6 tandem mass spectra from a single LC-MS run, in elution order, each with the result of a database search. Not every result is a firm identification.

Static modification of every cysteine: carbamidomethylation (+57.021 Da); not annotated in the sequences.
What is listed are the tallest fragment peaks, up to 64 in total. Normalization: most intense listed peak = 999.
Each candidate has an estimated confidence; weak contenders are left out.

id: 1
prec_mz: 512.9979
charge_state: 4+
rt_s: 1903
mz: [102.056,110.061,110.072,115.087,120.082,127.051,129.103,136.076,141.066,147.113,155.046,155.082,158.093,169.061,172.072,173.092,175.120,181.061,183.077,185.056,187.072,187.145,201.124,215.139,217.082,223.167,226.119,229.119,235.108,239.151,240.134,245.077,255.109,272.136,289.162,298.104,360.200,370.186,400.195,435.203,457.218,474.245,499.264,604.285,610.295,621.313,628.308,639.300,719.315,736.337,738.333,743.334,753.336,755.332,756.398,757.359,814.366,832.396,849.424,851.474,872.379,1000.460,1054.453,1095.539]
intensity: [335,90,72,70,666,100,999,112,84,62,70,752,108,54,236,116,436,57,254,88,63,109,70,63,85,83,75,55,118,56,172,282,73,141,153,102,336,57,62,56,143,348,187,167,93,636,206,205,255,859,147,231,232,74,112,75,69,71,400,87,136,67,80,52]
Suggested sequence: EADEVRQDEKIDFNANR
Assignment confidence: 90%
Chemical formula: C84H133N27O33; Precursor mass error: +3.2 ppm; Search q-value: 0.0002; Order not fixed by the main ion series: E1-K10
Labelled peaks: y1 (175.120), y2 (289.162), y3 (360.200), y4 (474.245), y5 (621.313), y6 (736.337), y7 (849.424), y1-17 (158.093), y2-17 (272.136), y4-17 (457.218), y5-17 (604.285), y6-17 (719.315), y7-17 (832.396), b2-18 (183.077), b3-18 (298.104), b9-18 (1054.453), a1 (102.056), a2 (173.092), internal-AD (187.072), internal-EV-28 (201.124), internal-DE-28 (217.082), internal-EV (229.119), internal-DE (245.077), internal-RQD (400.195), internal-VRQD (499.264), Imm-F (120.082)

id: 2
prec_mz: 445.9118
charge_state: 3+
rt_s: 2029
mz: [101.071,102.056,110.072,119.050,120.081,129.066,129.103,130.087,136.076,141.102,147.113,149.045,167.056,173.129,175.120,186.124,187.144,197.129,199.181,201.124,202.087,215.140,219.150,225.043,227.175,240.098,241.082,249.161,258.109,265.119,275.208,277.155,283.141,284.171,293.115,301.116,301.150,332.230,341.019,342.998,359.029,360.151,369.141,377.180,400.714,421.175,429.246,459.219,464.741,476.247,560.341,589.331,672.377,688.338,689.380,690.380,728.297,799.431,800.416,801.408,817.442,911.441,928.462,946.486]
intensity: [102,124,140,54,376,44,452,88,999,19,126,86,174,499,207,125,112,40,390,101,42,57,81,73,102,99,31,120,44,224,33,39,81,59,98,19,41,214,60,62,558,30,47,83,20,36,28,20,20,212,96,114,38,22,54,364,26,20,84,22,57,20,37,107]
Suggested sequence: LLYEQEIDGKK
Assignment confidence: 99%
Chemical formula: C60H98N14O20; Precursor mass error: +4.0 ppm; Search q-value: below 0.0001; Order not fixed by the main ion series: I7-D8
Labelled peaks: y1 (147.113), y2 (275.208), y3 (332.230), y5 (560.341), y6 (689.380), y7 (817.442), y8 (946.486), b2 (227.175), y1-18 (129.103), y1-17 (130.087), y4-18 (429.246), y7-18 (799.431), y7-17 (800.416), y7-17^2 (400.714), y8-18^2 (464.741), a2 (199.181), internal-DGK (301.150), internal-YEQ (421.175), Imm-Q (101.071), Imm-E (102.056), Imm-Y (136.076)
Looks chimeric with: SLTLVSDR, charge 2, m/z 445.75; its peaks: y1 (175.120), b2 (201.124), y3 (377.180), y4 (476.247), y5 (589.331), y6 (690.380)

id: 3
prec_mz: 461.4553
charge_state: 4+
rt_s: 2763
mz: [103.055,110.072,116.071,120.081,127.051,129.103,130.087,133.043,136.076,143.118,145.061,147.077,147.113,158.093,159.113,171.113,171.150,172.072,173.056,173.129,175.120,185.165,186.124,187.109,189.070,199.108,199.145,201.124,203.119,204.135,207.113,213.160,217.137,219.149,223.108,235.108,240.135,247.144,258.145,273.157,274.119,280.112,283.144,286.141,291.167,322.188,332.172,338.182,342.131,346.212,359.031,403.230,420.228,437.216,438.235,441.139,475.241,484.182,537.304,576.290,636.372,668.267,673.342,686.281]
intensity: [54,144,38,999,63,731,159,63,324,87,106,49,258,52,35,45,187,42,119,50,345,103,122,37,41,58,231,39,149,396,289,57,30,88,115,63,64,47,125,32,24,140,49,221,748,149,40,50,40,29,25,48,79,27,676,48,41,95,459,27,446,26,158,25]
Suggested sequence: CFFDMKPEDPTHYR
Assignment confidence: 90%
Chemical formula: C82H115N21O24S2; Precursor mass error: +3.0 ppm; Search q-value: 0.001; Order not fixed by the main ion series: C1-D9
Labelled peaks: y1 (175.120), y2 (338.182), y3 (475.241), y4 (576.290), y5 (673.342), y1-17 (158.093), a1 (133.043), a2 (280.112), internal-PED (342.131), Imm-H (110.072), Imm-F (120.081), Imm-Y (136.076)
Looks chimeric with: DGIVVFSGK, charge 2, m/z 461.26; its peaks: y1 (147.113), b2 (173.056), y2 (204.135), b3 (286.141), y3 (291.167), y4 (438.235), y5 (537.304), y6 (636.372)

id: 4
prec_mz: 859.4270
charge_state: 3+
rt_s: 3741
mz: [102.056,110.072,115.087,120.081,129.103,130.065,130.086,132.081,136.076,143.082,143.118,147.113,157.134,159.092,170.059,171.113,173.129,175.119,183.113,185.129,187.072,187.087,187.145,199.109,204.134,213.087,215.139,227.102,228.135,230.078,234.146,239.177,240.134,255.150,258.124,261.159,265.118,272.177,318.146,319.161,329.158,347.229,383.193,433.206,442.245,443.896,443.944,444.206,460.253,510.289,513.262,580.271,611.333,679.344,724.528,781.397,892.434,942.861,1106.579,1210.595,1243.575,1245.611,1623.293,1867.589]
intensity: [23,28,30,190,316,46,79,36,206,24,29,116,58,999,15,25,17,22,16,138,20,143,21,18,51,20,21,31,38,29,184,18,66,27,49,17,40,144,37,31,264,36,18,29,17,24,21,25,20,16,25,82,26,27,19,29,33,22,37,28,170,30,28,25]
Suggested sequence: AAWLFSTLGEKEPEENYTYISK
Assignment confidence: 90%
Chemical formula: C119H174N26O38; Precursor mass error: +4.2 ppm; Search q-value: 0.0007; Order not fixed by the main ion series: F5-E12, P13-Y17
Labelled peaks: y1 (147.113), y2 (234.146), y3 (347.229), y4 (510.289), y5 (611.333), y10 (1243.575), b2 (143.082), b3 (329.158), b4 (442.245), y1-18 (129.103), y1-17 (130.086), a2 (115.087), internal-LG-28 (143.118), internal-LG (171.113), internal-GE (187.072), internal-TL-28 (187.145), internal-EP-28 (199.109), internal-TL (215.139), internal-EP (227.102), internal-AW (258.124), internal-LF (261.159), internal-YT (265.118), internal-GEKE (444.206), Imm-E (102.056), Imm-F (120.081), Imm-Y (136.076), Imm-W (159.092)

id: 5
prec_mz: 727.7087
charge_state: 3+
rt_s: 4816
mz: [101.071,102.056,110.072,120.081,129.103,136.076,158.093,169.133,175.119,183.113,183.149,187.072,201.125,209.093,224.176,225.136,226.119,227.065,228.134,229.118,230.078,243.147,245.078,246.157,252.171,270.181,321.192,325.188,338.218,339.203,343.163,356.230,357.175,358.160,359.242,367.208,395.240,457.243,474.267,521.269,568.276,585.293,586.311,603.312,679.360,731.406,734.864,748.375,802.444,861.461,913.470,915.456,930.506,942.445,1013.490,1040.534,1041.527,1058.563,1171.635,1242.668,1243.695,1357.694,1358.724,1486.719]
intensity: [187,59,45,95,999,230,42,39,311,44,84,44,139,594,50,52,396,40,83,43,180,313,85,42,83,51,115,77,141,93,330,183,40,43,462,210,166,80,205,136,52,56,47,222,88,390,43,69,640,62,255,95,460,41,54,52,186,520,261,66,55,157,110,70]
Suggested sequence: QDILYEPLNAYLCTVVGGR
Assignment confidence: 60%
Labelled peaks: y1 (175.119), y7 (748.375), y8 (861.461), b3 (357.175), y1-17 (158.093), b2-17 (227.065), a1 (101.071), Imm-E (102.056), Imm-Y (136.076)

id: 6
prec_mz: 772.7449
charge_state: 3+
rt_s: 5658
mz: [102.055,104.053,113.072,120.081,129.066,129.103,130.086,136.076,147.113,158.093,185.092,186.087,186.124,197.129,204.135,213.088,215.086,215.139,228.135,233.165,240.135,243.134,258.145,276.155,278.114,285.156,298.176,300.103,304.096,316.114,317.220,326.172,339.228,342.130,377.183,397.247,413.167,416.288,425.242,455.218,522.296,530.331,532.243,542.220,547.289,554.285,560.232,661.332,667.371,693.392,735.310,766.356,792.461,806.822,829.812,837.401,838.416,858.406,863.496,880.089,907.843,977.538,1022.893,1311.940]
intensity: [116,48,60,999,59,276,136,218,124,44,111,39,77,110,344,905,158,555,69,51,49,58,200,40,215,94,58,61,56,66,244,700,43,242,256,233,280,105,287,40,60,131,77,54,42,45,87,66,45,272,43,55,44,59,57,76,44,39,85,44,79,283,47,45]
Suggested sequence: EIPDLVPDEAFINAVYNVIGK
Assignment confidence: 98%
Chemical formula: C107H166N24O33; Precursor mass error: +3.4 ppm; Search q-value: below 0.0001; Order not fixed by the main ion series: E1-I2, P3-D4, L5-V6, P7-I12
Labelled peaks: y1 (147.113), y2 (204.135), y3 (317.220), y4 (416.288), y5 (530.331), y6 (693.392), y7 (792.461), y8 (863.496), y9 (977.538), b2 (243.134), b4 (455.218), b6 (667.371), y1-18 (129.103), y1-17 (130.086), y2-18 (186.124), a1 (102.055), a2 (215.139), internal-NAV (285.156), internal-DEA (316.114), internal-IPD (326.172), internal-PDE (342.130), internal-VYN (377.183), internal-PDEA (413.167), internal-PDLV (425.242), internal-PDLVP (522.296), internal-PDEAF (560.232), Imm-F (120.081), Imm-Y (136.076)

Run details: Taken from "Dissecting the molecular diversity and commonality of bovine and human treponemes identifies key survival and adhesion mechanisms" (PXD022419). Sample conditions: material: cell pellet. Enzymatic digestion was performed using trypsin. Acquisition instrument: Q Exactive.